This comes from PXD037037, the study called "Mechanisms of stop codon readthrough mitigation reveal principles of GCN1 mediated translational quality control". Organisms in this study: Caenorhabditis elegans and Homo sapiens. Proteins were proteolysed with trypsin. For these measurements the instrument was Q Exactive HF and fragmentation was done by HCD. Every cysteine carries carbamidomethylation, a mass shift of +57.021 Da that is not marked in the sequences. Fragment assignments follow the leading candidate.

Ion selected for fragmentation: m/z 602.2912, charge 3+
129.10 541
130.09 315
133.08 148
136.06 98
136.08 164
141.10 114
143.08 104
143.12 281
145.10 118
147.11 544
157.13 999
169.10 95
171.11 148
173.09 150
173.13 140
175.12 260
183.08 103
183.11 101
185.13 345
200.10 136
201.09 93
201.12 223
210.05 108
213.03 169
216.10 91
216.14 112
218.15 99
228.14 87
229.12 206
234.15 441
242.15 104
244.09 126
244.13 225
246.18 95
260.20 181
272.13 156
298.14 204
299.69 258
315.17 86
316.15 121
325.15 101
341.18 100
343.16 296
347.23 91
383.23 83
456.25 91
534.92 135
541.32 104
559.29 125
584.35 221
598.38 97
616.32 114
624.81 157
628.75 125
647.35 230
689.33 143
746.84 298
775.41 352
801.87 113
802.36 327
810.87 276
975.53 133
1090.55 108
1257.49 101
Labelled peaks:
129.10 y1-H2O
130.09 y1-NH3
147.11 y1
157.13 a2
185.13 b2
216.14 y2-H2O
234.15 y2
315.17 int(NIS)
347.23 y3
559.29 y9^2
624.81 y10^2
689.33 y11^2
746.84 y12^2
801.87 y13-H2O^2
802.36 y13-NH3^2
810.87 y13^2
Best match: ALQDEMRQQDENISK
Posterior probability: 0.99
Theoretical neutral mass: 1803.8421 Da
Matched intensity: 41%
Organism: Caenorhabditis elegans
Observed mass: 1803.852 Da